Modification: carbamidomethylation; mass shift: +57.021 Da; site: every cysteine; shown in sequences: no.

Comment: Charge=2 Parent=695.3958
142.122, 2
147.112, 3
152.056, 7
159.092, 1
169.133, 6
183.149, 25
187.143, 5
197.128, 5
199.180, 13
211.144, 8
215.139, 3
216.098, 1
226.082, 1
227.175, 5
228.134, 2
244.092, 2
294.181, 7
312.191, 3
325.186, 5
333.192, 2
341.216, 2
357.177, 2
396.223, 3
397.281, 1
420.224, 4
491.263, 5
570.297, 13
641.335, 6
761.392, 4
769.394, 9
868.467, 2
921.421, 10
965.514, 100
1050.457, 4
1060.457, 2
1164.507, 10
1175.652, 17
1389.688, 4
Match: ITPIPVQAPSPNR
ID confidence: confident, 99%
Elemental formula: C62H104N18O18; Theoretical neutral mass: 1388.7776 Da; Matched intensity: 70%; Backbone bonds with an ion: 7 of 12; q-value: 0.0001; Organism: Caenorhabditis elegans
Marked peaks: 570.297 = y5; 641.335 = y6 +A; 769.394 = y7 +Q; 868.467 = y8 +V; 965.514 = y9 +P; 1175.652 = y11 +PI; 215.139 = b2 +IT; 312.191 = b3 +P; 197.128 = b2-H2O; 294.181 = b3-H2O; 187.143 = a2; 183.149 = PI-CO internal; 211.144 = PI internal; 228.134 = VQ internal; 325.186 = PVQ internal; 396.223 = PVQA internal

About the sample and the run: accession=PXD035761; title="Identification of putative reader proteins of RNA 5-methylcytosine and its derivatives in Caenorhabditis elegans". Taxonomy: Caenorhabditis elegans. Sample details: material: whole worm lysate, RNA bait pulldown; time: gravid adult; medium: NGM plates with E. coli HB101. Protease for the digest: trypsin. Instrument: Q Exactive. Processing: isotope clusters collapsed and converted to charge 1; other peaks left as measured.